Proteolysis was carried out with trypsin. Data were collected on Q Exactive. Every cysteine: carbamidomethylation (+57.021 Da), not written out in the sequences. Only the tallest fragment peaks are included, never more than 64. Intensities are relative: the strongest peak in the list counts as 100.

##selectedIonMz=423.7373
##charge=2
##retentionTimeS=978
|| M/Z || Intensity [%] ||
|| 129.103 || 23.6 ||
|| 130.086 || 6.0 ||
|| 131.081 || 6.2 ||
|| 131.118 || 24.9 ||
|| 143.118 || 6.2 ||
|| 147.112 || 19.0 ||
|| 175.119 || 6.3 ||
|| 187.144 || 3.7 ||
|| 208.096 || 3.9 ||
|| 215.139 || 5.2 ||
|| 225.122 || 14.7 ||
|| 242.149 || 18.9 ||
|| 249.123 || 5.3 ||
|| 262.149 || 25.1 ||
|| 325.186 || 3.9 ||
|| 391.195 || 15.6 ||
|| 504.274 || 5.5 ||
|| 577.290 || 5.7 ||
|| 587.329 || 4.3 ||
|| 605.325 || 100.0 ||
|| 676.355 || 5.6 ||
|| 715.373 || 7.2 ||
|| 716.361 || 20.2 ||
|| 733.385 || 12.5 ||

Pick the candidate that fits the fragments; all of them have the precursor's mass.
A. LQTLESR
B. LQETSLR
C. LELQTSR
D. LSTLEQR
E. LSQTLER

A fits best. Compare the matched b and y ions: 7 for A, 4 for B, 3 for C, 2 for D and 2 for E.

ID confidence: confident, 99%
Fragment ions: y1 (175.119), y2 (262.149), y3 (391.195), y4 (504.274), y5 (605.325), y6 (733.385), b2 (242.149), y6-H2O (715.373), y6-NH3 (716.361), b2-NH3 (225.122), b3-H2O (325.186), internal-TL-CO (187.144), internal-TL (215.139)